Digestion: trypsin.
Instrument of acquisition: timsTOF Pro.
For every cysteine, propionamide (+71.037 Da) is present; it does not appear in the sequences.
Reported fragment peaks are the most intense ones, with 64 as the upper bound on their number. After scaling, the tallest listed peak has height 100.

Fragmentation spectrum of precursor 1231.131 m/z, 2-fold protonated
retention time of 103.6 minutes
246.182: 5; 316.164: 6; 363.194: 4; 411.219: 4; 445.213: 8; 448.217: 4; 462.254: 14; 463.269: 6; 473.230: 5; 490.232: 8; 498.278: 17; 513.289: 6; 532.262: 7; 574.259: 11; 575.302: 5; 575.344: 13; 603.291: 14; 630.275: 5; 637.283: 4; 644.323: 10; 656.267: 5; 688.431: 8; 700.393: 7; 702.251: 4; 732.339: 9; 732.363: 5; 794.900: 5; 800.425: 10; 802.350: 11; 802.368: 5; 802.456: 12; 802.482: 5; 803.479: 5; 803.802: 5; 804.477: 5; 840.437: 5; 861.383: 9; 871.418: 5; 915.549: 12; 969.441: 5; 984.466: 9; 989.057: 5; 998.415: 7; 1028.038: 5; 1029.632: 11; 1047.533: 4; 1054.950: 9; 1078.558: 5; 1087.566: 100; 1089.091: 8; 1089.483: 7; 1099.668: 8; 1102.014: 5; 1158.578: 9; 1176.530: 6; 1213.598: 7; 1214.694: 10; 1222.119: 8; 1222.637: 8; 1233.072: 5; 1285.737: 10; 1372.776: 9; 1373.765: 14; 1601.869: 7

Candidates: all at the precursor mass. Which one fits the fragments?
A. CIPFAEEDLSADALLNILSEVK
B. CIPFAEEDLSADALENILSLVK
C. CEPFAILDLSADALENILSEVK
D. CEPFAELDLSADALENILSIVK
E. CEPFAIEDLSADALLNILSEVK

Candidate A. Counting the matched b and y ions gives 17 for A, 13 for B, 6 for C, 9 for D and 14 for E.

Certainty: 0.99
Annotated peaks: 246.182 [y2]; 462.254 [y4]; 575.344 [y5]; 688.431 [y6]; 802.456 [y7]; 915.549 [y8]; 1099.668 [y10]; 1214.694 [y11]; 1285.737 [y12]; 1372.776 [y13]; 1087.566 [y20++]; 532.262 [b4]; 603.291 [b5]; 732.339 [b6]; 861.383 [b7]; 1089.483 [b9]; 1176.530 [b10]; 1078.558 [y20-H2O++]; 575.302 [a5]; 1222.119 [parent-H2O++]; 1222.637 [parent-NH3++]; 316.164 [PFA internal]